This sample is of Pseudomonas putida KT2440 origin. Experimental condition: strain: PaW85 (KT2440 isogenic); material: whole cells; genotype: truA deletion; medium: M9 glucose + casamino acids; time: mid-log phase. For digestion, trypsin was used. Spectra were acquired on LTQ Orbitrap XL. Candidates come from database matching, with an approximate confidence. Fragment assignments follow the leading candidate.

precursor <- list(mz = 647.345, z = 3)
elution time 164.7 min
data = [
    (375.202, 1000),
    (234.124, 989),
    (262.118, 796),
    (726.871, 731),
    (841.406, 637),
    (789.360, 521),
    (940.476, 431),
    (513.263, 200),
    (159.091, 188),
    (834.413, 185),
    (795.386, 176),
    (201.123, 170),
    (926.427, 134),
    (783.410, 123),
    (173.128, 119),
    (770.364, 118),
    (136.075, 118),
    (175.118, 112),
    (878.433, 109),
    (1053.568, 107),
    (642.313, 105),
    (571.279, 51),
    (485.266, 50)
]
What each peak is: 175.118 y1 +R, 571.279 y4 +HVC[Carbamidomethyl], 642.313 y5 +A, 770.364 y6 +Q, 841.406 y7 +A, 940.476 y8 +V, 1053.568 y9 +L, 726.871 y14(2+), 783.410 y15(2+) +L, 262.118 b2 +NF, 375.202 b3 +I, 234.124 a2, 513.263 int(PSGSAL)
First choice: NFILPSGSALVAQAHVC[Carbamidomethyl]R [99%]
Modifications: carbamidomethylation on C17; Formula: C85H138N26O24S; Theoretical neutral mass: 1939.0098 Da; Intensity explained: 75%; Backbone bonds with an ion: 10 of 17; Protein match: Corrinoid adenosyltransferase (pduO, Q88N66); Residues: 111-128; Protein's organism: Pseudomonas putida